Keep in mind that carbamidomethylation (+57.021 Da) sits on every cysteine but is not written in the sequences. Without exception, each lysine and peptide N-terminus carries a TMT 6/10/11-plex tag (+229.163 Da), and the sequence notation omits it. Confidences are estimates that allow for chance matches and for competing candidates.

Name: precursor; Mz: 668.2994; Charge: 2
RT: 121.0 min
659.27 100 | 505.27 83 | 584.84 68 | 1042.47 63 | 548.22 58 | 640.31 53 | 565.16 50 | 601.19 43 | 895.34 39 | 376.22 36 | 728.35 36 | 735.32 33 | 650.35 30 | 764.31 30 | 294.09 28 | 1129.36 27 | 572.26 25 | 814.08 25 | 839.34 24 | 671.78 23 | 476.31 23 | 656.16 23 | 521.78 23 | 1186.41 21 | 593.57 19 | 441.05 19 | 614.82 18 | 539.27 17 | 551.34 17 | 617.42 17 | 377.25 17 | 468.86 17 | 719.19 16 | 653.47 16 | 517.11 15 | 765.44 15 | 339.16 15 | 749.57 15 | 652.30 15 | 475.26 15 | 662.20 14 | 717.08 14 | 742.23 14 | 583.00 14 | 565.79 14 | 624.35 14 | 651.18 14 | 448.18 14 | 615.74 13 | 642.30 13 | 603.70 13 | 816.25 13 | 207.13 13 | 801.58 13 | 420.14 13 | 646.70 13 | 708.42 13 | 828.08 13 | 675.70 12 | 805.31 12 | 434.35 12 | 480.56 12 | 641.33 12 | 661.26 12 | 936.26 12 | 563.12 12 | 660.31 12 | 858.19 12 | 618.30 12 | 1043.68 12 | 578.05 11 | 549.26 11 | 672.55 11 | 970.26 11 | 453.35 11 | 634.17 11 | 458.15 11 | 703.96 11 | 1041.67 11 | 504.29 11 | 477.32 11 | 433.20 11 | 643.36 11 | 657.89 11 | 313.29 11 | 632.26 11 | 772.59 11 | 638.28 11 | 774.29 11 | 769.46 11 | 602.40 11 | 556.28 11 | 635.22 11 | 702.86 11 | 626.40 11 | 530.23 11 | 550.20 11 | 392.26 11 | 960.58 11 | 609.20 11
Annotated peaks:
  207.13 y2+
  294.09 y3+
  441.05 y4+
  458.15 b2+
  572.26 b3+
  601.19 y5+
  659.27 prec-H2O++
  735.32 b4+
  764.31 y6+
  765.44 y6+ iso1
  895.34 b5+
  1042.47 b6+
  1186.41 b8+
Match: DLNYCFSGM
ID confidence: almost certain, 99%
Mods: only the fixed ones; Calculated monoisotopic mass: 1334.5838 Da; Bonds covered: 7 of 8; Precursor neutral mass: 1334.584 Da

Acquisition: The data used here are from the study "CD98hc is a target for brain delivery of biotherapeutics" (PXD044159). Species of origin: Homo sapiens. Digestion: trypsin. Spectra from Orbitrap Fusion, fragmentation method CID. MS2 resolution: low (0.5 m/z tolerance).